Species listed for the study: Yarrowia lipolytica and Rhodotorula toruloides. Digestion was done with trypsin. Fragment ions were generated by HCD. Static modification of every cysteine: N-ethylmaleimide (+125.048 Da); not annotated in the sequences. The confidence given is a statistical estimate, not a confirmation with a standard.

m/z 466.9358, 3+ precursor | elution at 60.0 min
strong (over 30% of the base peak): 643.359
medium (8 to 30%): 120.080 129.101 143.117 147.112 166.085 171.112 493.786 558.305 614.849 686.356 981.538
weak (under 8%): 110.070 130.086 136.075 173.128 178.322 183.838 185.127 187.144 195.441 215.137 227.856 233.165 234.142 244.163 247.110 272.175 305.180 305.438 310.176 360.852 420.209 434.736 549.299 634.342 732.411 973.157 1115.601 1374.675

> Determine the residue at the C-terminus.
K, that is, lysine.

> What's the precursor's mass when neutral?
1397.786 Da; that is (m/z − 1.00728) times 3.

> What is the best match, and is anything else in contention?
LGLESLRPLDASK [99%]

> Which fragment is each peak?
y1-H2O = 129.101, y1-NH3 = 130.086, a2 = 143.117, y1 = 147.112, b2 = 171.112, y2 = 234.142, y3 = 305.180, y4 = 420.209, y9^2 = 493.786, y10-H2O^2 = 549.299, y10^2 = 558.305, y11^2 = 614.849, y12-H2O^2 = 634.342, y12^2 = 643.359, y10 = 1115.601

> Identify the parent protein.
BY PROTMAP: gi|342320325|gb|EGU12266.1| Proteophosphoglycan ppg4 [Rhodotorula glutinis ATCC 204091] (FGENESH: predicted gene_16.158, A0A0K3CVF2, Rhodotorula toruloides), residues 226 to 238; the same sequence is also encoded elsewhere (other genes: 2).